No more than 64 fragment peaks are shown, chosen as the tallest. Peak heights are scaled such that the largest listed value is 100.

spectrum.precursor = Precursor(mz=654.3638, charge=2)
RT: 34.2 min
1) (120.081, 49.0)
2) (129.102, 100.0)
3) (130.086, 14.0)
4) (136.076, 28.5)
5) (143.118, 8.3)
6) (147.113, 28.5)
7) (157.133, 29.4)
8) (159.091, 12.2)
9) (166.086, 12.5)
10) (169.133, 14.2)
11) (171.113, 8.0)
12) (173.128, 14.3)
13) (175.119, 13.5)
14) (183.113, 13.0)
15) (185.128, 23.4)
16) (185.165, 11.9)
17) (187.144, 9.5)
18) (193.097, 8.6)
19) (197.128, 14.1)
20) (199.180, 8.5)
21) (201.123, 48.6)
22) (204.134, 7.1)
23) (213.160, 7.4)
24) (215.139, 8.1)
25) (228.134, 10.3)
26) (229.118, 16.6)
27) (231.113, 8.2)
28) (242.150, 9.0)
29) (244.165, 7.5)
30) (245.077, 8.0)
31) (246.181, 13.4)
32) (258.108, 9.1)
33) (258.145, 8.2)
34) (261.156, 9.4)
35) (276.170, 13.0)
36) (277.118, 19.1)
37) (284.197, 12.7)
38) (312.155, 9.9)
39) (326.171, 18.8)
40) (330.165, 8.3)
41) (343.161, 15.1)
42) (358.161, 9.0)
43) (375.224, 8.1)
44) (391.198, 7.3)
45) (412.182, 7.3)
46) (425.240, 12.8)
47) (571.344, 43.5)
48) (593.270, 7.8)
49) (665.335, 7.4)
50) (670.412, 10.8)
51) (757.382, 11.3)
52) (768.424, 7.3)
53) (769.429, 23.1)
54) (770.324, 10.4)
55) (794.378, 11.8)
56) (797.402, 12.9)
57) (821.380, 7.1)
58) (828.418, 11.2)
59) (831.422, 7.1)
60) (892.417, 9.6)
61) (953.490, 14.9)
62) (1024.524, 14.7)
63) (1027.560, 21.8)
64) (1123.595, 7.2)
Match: AIVAGVTSAYVEK
Certainty: 99%
Modifications: none | Monoisotopic mass: 1306.7133 Da | Share of listed intensity explained: 32% | Cleavages seen: 6 of 12 | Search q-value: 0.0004 | Precursor neutral mass: 1306.713 Da | Order not fixed by the main ion series: A1-I2, G5-V6, T7-Y10, V11-E12
Matched peaks: 129.102 (y1-H2O), 157.133 (a2), 136.076 (imm. Y), 147.113 (y1), 185.128 (b2), 953.490 (y9), 1024.524 (y10), 130.086 (y1-NH3), 797.402 (y7), 284.197 (b3), 228.134 (internal VAG), 258.145 (y2-H2O), 375.224 (y3), 1123.595 (y11)
Another precursor seems to contribute: DLNAADIEAAM[Oxidation]R (2+), giving 175.119 (y1), 229.118 (b2), 343.161 (b3), 593.270 (y5), 821.380 (y7), 892.417 (y8)

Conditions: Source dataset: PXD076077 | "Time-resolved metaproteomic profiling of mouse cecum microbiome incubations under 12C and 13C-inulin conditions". The proteins underwent trypsin digestion. Acquisition details: instrument Orbitrap Fusion, fragmentation HCD.